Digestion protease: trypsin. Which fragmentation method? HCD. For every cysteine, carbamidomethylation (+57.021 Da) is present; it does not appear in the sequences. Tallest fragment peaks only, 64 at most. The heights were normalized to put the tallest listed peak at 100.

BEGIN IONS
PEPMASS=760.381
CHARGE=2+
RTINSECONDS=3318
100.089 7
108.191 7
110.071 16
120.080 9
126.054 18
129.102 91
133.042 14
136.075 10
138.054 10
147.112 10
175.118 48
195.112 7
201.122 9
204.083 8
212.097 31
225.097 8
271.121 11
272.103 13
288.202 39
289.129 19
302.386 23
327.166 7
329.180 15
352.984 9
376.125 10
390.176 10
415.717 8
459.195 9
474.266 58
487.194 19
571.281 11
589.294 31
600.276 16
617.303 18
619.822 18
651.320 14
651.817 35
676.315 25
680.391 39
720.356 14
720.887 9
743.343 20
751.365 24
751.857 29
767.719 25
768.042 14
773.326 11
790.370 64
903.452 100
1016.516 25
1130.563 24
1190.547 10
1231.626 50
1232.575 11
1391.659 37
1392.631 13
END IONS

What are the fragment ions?
- C(cam) immonium, 133.04
- y1, 175.12
- b2-H2O, 271.12
- b2-NH3, 272.10
- y2, 288.20
- b2, 289.13
- TNI internal, 329.18
- CTN internal, 376.13
- b3, 390.18
- y4, 474.27
- b4-NH3, 487.19
- y5-H2O, 571.28
- y5, 589.29
- b5-NH3, 600.28
- b5, 617.30
- y6, 676.32
- p-H2O++, 751.37
- p-NH3++, 751.86
- y7-NH3, 773.33
- y7, 790.37
- y8, 903.45
- y9, 1016.52
- y10, 1130.56
- y11, 1231.63
- b11, 1232.58
- y12, 1391.66

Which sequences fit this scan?
KCTNILNSN(deam)GELR
P(correct): 99%
Could also be: none

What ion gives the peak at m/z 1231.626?
m/z 1231.626: y11, the last 11 residues (TNILNSNGELR), charge 1+.

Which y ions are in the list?
y1, y2, y4, y5, y6, y7, y8, y9, y10, y11 and y12.

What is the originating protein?
Plasma membrane calcium-transporting ATPase 3 (Atp2b3, Q64568, Rattus norvegicus), residues 608 to 620 (not unique: other genes encoding it, 1).